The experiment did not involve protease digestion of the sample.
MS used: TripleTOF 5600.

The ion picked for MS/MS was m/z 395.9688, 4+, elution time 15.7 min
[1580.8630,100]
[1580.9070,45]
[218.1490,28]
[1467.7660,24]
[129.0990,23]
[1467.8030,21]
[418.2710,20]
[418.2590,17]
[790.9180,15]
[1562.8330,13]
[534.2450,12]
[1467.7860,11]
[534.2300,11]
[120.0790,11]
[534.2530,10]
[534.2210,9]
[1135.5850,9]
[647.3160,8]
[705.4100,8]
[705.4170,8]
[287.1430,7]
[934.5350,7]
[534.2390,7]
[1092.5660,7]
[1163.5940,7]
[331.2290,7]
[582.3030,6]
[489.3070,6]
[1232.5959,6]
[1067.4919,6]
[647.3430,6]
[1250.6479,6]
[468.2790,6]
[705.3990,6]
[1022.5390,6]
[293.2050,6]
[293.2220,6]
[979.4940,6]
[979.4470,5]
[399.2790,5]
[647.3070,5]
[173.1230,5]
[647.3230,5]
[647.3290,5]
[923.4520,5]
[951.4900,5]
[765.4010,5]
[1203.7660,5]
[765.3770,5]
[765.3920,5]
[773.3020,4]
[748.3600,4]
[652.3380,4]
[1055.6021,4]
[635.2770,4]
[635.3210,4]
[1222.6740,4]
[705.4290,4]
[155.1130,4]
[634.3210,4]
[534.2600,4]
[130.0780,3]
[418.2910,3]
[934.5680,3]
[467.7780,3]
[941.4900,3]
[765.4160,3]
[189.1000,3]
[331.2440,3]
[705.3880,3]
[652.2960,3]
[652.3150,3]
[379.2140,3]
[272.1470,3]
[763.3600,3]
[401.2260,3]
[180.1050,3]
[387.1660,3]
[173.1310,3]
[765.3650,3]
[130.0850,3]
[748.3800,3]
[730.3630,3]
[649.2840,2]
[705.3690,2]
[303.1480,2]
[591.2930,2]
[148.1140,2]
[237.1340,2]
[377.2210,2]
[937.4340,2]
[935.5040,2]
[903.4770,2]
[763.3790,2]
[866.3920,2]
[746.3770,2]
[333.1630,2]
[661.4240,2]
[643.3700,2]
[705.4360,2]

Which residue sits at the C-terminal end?
Lysine, written K.

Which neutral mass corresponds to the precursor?
A neutral mass of 1579.846 Da follows from (m/z − 1.00728) × 4.

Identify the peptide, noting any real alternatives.
LFRDDTKCLASIAK
ID confidence: confident
Not ruled out: none

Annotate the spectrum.
120.0790 [F immonium], 130.0850 [y1-NH3], 218.1490 [y2], 331.2290 [y3], 333.1630 [int. TKC], 387.1660 [int. RDD], 401.2260 [y4-NH3], 418.2710 [y4], 467.7780 [y9^2], 489.3070 [y5], 534.2300 [int. FRDD], 582.3030 [b10^2], 647.3160 [b5], 652.3380 [y12-NH3^2], 705.3990 [y7], 730.3630 [b6-H2O], 748.3600 [b6], 934.5350 [y9], 979.4470 [b8], 1092.5660 [b9], 1135.5850 [a10], 1163.5940 [b10], 1232.5959 [b11-H2O], 1250.6479 [b11], 1467.7660 [y13], 1580.8630 [p]

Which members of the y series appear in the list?
y2, y3, y4, y5, y7, y9 and y13.

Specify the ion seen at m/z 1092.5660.
The m/z 1092.5660 peak is b9, meaning the first 9 residues (LFRDDTKCL), charge 1+.

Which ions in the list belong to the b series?
b5, b6, b8, b9, b10 and b11.

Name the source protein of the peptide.
Serotransferrin (TF, Q29443, Bos taurus), residues 656 to 669.